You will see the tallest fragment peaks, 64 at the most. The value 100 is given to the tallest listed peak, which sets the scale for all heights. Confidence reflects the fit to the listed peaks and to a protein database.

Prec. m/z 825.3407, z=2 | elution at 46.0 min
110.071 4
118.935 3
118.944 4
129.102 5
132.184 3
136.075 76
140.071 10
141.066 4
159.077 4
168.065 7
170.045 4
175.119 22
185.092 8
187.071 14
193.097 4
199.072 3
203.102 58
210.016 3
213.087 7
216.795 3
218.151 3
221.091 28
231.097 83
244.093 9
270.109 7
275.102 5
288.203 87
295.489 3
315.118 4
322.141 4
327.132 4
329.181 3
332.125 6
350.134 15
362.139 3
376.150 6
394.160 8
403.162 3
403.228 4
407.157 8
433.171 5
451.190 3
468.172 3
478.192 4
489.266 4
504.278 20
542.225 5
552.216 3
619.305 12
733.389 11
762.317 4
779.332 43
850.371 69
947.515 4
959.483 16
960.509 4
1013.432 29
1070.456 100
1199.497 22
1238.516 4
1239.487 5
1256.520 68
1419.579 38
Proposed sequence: TEYGEGYAC(cam)DTDLR
Reliability: 0.99
Modified residues: carbamidomethylation on C9
Chemical formula: C68H100N18O28S
Calculated mass: 1648.6675 Da
Error: -0.4 ppm
Backbone bonds with an ion: 12 of 13
Protein: Uromodulin (UMOD, P07911)
Position in protein: 187-200
Peptide ends: one end was not made by the enzyme
Order taken from the database: T1-E2
Ion assignments: 136.075 immonium Y; 159.077 int GE-CO; 175.119 y1; 187.071 int GE; 193.097 int YG-CO; 203.102 a2; 213.087 b2-H2O; 221.091 int YG; 231.097 b2; 244.093 int GEG; 288.203 y2; 332.125 int EYG-H2O; 350.134 int EYG; 376.150 b3-H2O; 394.160 b3; 403.228 y3; 407.157 int YGEG; 433.171 b4-H2O; 504.278 y4; 619.305 y5; 779.332 y6; 850.371 y7; 1013.432 y8; 1070.456 y9; 1199.497 y10; 1238.516 y11-H2O; 1239.487 y11-NH3; 1256.520 y11; 1419.579 y12

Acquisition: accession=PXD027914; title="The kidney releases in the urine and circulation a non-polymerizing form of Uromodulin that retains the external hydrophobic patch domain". Sample: Homo sapiens. Experimental condition: material: urine; method: Orbitrap Exploris 480, FAIMS 3 compensation voltages, 180 min gradient. Digestion: trypsin. Fragmentation method: HCD.